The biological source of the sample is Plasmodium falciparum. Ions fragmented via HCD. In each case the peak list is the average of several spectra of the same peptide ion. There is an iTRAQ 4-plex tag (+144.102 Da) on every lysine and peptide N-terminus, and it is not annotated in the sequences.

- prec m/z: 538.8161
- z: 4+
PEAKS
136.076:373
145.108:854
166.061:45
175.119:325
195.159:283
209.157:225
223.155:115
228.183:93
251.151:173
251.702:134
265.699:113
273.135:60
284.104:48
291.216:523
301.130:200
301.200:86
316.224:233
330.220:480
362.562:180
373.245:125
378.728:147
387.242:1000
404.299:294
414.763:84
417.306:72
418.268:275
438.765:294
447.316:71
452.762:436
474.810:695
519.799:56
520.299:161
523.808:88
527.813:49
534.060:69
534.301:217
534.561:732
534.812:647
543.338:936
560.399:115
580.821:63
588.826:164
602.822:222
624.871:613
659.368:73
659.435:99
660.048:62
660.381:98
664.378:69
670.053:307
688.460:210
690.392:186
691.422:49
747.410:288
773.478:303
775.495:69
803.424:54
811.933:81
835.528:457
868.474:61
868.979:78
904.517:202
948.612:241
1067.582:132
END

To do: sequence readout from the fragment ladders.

At charge 4+, a precursor m/z of 538.8161 gives a neutral mass of 2151.235 Da.

From a start of water plus a proton (19.018), the y ions read from the C-terminal end:
y1 175.119: +156.101 = R
y2 447.316: +272.197 = K(+144.10)
y3 560.399: +113.083 = L/I
y4 688.460: +128.061 = Q
y5 835.528: +147.068 = F
y6 948.612: +113.084 = L/I
From the end of the y ladder to the whole peptide (MH+): 1203.63 = unidentified residues

Start at 1.007 (a proton) and follow the b series from the N-terminus:
b1 417.306: +416.299 = K(+144.10) with the terminal +144.10
b3 659.435: +242.129 = a gap (could be E + L/I, in either order)
b4 773.478: +114.043 = N
b5 904.517: +131.039 = M
b6 1067.582: +163.065 = Y

The complement of y 948.612 lies 137.06 from b 1067.582: H

Together the steps give K(242.129 Da)NMYHLFQLKR, with each open stretch written as its mass. I and L are not distinguished.

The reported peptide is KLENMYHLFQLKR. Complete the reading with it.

LE weighs 242.127, for the gap of 242.129.
Peptide mass: 2151.235 Da (calculated).

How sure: 99%
Peak annotations:
b4 2+ 387.242
y7 2+ 543.338
cleaved tag 145.108
precursor-NH3 4+ 534.561
y6 2+ 474.810
precursor-NH3 4+ isotope 534.812
y8 2+ 624.871
b3 2+ 330.220
y5 835.528
b5 2+ 452.762
imm Y 136.076
y1 175.119
b4 773.478
y10 2+ 747.410
y5 2+ 418.268
y6 948.612
b1 2+ 209.157
b7 2+ 602.822
y4 688.460
b5 904.517
int. YH 301.130
y9 2+ 690.392
y7 3+ 362.562
int. HL 251.151
b4-NH3 2+ 378.728
b6 1067.582
y3 560.399
int. HL-CO 223.155
b2 2+ 265.699
b3 659.435
b12 3+ isotope 660.381
y11 2+ 811.933
y12 2+ isotope 868.979
b8 2+ 659.368
b1 417.306
y2 447.316
b12 3+ 660.048
y12 2+ 868.474
int. YH-CO 273.135
y11-NH3 2+ 803.424